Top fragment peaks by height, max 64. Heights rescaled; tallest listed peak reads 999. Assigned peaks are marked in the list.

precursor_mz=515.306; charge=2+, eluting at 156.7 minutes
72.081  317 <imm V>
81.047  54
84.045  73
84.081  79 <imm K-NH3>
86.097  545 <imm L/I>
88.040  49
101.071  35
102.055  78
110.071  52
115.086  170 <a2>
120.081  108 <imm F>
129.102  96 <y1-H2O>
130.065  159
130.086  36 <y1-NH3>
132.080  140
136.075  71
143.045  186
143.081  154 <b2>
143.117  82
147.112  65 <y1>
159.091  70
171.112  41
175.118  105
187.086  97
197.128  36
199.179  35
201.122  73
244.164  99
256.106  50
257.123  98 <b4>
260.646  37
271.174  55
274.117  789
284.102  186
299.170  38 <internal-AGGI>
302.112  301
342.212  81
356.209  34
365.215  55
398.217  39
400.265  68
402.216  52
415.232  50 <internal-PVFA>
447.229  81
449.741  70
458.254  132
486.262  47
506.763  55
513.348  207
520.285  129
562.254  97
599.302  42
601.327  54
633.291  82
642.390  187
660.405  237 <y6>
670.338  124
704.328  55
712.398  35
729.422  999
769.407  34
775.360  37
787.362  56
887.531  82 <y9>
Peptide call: AAGGIPVFAVK
Certainty: 55%
Precursor neutral mass: 1028.597 Da

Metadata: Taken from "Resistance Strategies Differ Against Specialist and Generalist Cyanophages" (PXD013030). Conditions of this sample: organism: Synechococcus; treatment: cyanophage infection. Digestion enzyme: trypsin. The spectra come from Q Exactive, and fragmentation was by HCD.